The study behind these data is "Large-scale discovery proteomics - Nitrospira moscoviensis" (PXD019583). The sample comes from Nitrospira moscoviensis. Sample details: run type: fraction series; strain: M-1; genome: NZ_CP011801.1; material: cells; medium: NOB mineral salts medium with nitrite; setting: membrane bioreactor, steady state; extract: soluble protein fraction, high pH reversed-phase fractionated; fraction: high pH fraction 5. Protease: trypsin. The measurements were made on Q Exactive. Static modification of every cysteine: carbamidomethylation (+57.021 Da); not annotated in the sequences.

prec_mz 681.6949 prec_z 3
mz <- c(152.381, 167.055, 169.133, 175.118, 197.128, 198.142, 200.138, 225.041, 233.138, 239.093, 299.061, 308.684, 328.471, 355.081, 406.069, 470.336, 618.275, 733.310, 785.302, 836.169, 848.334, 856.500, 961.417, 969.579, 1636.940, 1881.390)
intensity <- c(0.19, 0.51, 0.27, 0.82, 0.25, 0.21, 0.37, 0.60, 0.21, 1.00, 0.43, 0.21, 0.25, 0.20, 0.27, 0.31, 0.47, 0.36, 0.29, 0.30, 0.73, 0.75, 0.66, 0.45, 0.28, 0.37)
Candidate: IAAHGPPLVLIIDDQEADR, 90%
Elemental formula: C90H147N25O29
Precursor mass error: -8.2 ppm
Backbone bonds with an ion: 7 of 18
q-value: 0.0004
Protein: histidine kinase (NITMOv2_2683, A0A0K2GDR0)
Position in protein: 592-610
Species: Nitrospira moscoviensis
Neutral mass: 2042.063 Da
Order not shown by the fragments: I1-V9, Q15-D18
Identified fragments:
175.118,y1
856.500,b9
848.334,y7
961.417,y8
618.275,y5
969.579,b10
733.310,y6